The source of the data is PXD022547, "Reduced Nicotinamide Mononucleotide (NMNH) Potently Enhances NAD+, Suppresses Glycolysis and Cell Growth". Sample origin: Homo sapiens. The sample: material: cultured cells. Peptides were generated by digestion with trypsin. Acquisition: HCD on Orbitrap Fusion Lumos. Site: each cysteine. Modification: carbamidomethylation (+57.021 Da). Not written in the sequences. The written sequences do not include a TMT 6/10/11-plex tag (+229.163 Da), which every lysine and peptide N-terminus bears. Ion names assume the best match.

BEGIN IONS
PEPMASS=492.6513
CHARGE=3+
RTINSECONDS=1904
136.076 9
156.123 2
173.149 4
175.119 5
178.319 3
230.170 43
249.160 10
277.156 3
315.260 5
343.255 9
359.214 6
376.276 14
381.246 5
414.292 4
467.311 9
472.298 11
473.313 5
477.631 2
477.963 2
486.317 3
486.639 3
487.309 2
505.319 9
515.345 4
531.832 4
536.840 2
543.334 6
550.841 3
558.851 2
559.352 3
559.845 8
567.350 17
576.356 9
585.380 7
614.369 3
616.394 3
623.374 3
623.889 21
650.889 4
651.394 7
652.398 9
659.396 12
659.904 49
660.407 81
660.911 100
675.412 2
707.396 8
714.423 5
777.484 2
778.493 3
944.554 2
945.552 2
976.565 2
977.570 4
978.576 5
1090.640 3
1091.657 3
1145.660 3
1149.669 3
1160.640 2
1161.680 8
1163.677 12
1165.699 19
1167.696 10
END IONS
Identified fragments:
| m/z | ion |
|---|---|
| 376.276 | y1 +K |
| 505.319 | y2 +E |
| 467.311 | y4++ +AK |
| 531.832 | y5++ +E |
| 567.350 | y6++ +A |
| 343.255 | b1 +L |
| 414.292 | b2 +A |
| 543.334 | b3 +E |
| 614.369 | b4 +A |
| 486.317 | b5++ +K |
| 550.841 | b6++ +E |
| 487.309 | y2-H2O |
| 315.260 | a1 |
| 515.345 | a3 |
| 230.170 | intact tag |
Peptide call: LAEAKEK, 85% or IAEAKEK, 10%
The sequence fits with Ile and with Leu.
Calculated mass: 1474.9328 Da